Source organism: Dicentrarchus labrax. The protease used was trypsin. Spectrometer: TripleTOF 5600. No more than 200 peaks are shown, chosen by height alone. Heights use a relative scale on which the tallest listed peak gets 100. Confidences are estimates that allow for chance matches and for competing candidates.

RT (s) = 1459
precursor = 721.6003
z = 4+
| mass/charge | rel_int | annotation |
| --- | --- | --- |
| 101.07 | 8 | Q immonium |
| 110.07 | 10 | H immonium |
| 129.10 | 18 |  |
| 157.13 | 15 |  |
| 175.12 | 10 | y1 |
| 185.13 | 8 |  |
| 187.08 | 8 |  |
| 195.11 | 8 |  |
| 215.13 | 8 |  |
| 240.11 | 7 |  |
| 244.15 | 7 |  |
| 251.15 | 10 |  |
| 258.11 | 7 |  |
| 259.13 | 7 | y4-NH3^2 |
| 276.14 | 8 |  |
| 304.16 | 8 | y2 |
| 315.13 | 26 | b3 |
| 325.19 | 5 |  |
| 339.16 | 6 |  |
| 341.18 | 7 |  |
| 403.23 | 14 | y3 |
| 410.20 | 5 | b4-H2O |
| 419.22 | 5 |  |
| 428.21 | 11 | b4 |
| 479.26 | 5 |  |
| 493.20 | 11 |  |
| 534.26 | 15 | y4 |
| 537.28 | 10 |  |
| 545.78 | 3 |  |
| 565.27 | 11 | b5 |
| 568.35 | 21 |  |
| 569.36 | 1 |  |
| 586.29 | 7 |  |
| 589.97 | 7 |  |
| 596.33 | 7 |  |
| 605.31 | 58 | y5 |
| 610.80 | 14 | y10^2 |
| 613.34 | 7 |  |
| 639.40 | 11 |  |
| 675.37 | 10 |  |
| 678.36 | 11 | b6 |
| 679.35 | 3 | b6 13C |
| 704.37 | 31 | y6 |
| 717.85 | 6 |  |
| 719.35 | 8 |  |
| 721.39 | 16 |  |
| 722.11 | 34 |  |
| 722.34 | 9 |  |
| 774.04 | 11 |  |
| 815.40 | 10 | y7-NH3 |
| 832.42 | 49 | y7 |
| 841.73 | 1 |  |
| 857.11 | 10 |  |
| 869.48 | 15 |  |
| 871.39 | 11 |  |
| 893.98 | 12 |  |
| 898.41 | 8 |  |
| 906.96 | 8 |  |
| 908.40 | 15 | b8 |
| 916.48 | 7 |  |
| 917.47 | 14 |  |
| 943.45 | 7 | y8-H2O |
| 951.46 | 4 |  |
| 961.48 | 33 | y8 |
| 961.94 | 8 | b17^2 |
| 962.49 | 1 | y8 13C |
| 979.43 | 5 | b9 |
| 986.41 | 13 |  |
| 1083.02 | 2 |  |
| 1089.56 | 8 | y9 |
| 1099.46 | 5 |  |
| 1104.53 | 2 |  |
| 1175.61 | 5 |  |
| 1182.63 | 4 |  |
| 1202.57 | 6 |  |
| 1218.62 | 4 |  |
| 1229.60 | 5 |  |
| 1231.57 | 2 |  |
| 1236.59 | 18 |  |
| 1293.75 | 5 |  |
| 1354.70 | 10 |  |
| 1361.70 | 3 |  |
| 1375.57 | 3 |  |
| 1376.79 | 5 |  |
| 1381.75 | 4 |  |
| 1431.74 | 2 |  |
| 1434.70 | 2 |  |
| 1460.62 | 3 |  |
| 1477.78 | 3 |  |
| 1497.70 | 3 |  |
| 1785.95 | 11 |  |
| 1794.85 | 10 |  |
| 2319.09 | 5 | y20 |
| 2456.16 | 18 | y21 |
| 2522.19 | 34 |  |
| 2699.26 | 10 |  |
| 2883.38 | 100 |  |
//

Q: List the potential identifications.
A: DAQLHLDDAVRGQEDMKEQVAMVER
Reliability: 99%

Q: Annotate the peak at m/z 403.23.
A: Peak m/z 403.23 -> y3: the last 3 residues (VER), charge 1+.

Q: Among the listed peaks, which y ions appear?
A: y1, y2, y3, y4, y5, y6, y7, y8, y9, y10, y20 and y21.

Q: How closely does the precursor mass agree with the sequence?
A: Using the theoretical m/z of 721.5985, one obtains an error of +2.4 ppm.

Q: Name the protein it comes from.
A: Myosin-7B (LOC127361202, A0A8P4GME8), residues 1658 to 1682 (not unique: other genes encoding it, 17).